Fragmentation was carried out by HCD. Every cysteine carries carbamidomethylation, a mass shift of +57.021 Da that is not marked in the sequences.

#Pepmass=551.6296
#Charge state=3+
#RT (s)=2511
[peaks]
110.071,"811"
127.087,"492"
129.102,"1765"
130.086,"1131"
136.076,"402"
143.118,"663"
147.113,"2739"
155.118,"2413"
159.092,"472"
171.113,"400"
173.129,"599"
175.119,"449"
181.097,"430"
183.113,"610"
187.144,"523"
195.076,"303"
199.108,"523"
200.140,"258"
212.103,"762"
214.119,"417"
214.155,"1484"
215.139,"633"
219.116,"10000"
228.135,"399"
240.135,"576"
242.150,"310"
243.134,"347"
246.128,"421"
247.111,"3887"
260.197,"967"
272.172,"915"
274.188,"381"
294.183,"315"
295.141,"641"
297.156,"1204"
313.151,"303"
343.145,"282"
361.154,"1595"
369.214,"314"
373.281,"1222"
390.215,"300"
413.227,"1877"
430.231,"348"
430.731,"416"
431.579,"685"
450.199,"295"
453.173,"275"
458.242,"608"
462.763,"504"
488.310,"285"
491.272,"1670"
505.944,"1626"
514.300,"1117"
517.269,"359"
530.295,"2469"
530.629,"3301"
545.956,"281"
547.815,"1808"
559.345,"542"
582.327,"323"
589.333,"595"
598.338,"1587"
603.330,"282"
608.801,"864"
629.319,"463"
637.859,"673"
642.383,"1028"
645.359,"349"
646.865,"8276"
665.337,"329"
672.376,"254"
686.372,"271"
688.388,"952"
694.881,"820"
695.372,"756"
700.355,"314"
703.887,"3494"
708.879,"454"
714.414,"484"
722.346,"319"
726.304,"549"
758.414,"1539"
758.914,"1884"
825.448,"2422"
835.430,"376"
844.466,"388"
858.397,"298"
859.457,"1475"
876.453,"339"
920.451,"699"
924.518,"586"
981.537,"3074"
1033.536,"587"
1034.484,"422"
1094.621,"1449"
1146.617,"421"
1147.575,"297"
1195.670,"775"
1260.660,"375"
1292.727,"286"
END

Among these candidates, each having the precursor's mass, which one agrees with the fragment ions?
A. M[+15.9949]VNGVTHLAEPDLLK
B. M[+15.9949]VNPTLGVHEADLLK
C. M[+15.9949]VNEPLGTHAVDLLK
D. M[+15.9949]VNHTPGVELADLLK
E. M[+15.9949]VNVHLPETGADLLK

Final answer: B, M[+15.9949]VNPTLGVHEADLLK. b and y ions matched: 11 for A, 22 for B, 11 for C, 11 for D and 11 for E.

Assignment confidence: secure
Fragment ions: 110.071: imm. H, 129.102: y1-H2O, 130.086: y1-NH3, 143.118: internal LG-CO, 147.113: y1, 171.113: internal LG, 181.097: internal PT-H2O, 183.113: b2-CH4SO, 187.144: y3++, 199.108: internal PT, 212.103: internal NP, 214.119: internal VN, 215.139: internal TL, 219.116: a2, 247.111: b2, 260.197: y2, 295.141: internal NPT-H2O, 297.156: b3-CH4SO, 313.151: internal NPT, 343.145: b3-H2O, 361.154: b3, 369.214: internal PTLG, 373.281: y3, 413.227: y7++, 431.579: y12+++, 453.173: internal HEAD, 462.763: y8++, 488.310: y4, 491.272: y9++, 530.295: parent-CH4SO+++, 530.629: parent-CH4SO+++ isotope, 545.956: parent-NH3+++, 547.815: y10++, 559.345: y5, 589.333: y11-H2O++, 598.338: y11++, 637.859: y12-H2O++, 646.865: y12++, 688.388: y6, 694.881: y13-H2O++, 695.372: y13-NH3++, 703.887: y13++, 825.448: y7, 924.518: y8, 981.537: y9, 1094.621: y10, 1195.670: y11, 1292.727: y12